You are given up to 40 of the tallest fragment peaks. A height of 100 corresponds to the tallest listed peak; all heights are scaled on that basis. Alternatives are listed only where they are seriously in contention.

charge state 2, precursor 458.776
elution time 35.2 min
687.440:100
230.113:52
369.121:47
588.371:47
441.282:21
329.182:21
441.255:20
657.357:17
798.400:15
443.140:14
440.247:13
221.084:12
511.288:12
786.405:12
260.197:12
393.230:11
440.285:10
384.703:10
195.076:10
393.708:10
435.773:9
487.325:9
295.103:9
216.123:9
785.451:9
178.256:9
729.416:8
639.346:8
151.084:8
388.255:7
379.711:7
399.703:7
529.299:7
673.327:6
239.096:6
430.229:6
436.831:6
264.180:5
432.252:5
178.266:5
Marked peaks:
y2 260.197
y3 388.255
y4 487.325
y5 588.371
y6 687.440
b2 230.113
b3 329.182
b4 430.229
b5 529.299
b6 657.357
b7 785.451
b7^2 393.230
b5-18 511.288
b6-18 639.346
Peptide call: TQVTVQKI
How sure: confident
PTMs: none; Theoretical neutral mass: 915.5389 Da; Share of listed intensity explained: 52%; Cleavages seen: 6 of 7; Stretches of unproven order: T1-Q2

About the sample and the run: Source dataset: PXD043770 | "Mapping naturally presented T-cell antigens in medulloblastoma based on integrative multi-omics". The sample was obtained from Homo sapiens. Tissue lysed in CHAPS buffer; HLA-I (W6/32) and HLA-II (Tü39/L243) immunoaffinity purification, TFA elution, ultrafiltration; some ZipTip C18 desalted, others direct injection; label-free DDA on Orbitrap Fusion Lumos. Conditions of this sample: material: brain tumor tissue; clinical group: medulloblastoma; extract: HLA class I immunoprecipitation (W6/32). Measurement was carried out with no protease digestion. How were the spectra acquired? On Orbitrap Fusion Lumos, using CID.